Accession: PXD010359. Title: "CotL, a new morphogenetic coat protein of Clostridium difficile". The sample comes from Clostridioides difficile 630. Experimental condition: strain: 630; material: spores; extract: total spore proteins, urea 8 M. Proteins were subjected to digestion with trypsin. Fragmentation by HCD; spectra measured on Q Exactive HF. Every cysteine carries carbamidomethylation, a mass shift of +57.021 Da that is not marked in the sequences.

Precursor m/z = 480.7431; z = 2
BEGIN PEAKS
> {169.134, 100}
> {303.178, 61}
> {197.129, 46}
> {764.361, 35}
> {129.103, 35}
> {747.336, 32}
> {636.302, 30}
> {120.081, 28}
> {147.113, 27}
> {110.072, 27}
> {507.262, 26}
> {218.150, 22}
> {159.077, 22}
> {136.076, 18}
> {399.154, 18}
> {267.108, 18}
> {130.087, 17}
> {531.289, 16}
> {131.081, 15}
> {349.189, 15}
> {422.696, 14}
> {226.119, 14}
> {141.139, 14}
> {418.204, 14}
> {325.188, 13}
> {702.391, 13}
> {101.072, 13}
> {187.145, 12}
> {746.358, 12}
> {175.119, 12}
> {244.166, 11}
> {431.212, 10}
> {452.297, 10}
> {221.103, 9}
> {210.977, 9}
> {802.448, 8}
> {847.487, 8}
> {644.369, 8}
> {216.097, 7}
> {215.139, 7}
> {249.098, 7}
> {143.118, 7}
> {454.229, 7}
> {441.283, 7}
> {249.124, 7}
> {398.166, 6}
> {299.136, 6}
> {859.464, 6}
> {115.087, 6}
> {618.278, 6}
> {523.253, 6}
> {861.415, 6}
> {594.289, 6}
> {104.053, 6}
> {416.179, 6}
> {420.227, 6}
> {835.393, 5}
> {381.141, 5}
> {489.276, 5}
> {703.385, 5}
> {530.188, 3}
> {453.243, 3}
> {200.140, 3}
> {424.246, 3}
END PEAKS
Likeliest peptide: [+26.0157]-VAQESAMAK
P(correct): 85%
Cleavages seen: 8 of 8; Protein: Acyl-CoA dehydrogenase, short-chain specific (acdB, Q188I5); Protein positions: 310-318
Marked peaks:
BEGIN PEAKS
> {169.134, 100} [a2]
> {303.178, 61} [?]
> {197.129, 46} [b2]
> {764.361, 35} [y7]
> {129.103, 35} [y1-H2O]
> {747.336, 32} [y7-NH3]
> {636.302, 30} [y6]
> {120.081, 28} [?]
> {147.113, 27} [y1]
> {110.072, 27} [?]
> {507.262, 26} [y5]
> {218.150, 22} [y2]
> {159.077, 22} [internal-SA]
> {136.076, 18} [?]
> {399.154, 18} [?]
> {267.108, 18} [?]
> {130.087, 17} [y1-NH3]
> {531.289, 16} [?]
> {131.081, 15} [internal-SA-CO]
> {349.189, 15} [y3]
> {422.696, 14} [?]
> {226.119, 14} [?]
> {141.139, 14} [?]
> {418.204, 14} [y8++]
> {325.188, 13} [b3]
> {702.391, 13} [?]
> {101.072, 13} [imm. Q]
> {187.145, 12} [?]
> {746.358, 12} [y7-H2O]
> {175.119, 12} [?]
> {244.166, 11} [?]
> {431.212, 10} [?]
> {452.297, 10} [?]
> {221.103, 9} [?]
> {210.977, 9} [?]
> {802.448, 8} [?]
> {847.487, 8} [?]
> {644.369, 8} [?]
> {216.097, 7} [?]
> {215.139, 7} [?]
> {249.098, 7} [?]
> {143.118, 7} [?]
> {454.229, 7} [b4]
> {441.283, 7} [?]
> {249.124, 7} [?]
> {398.166, 6} [?]
> {299.136, 6} [?]
> {859.464, 6} [?]
> {115.087, 6} [?]
> {618.278, 6} [?]
> {523.253, 6} [b5-H2O]
> {861.415, 6} [?]
> {594.289, 6} [b6-H2O]
> {104.053, 6} [imm. M]
> {416.179, 6} [internal-AQES]
> {420.227, 6} [y4]
> {835.393, 5} [y8]
> {381.141, 5} [?]
> {489.276, 5} [?]
> {703.385, 5} [?]
> {530.188, 3} [?]
> {453.243, 3} [?]
> {200.140, 3} [y2-H2O]
> {424.246, 3} [?]
END PEAKS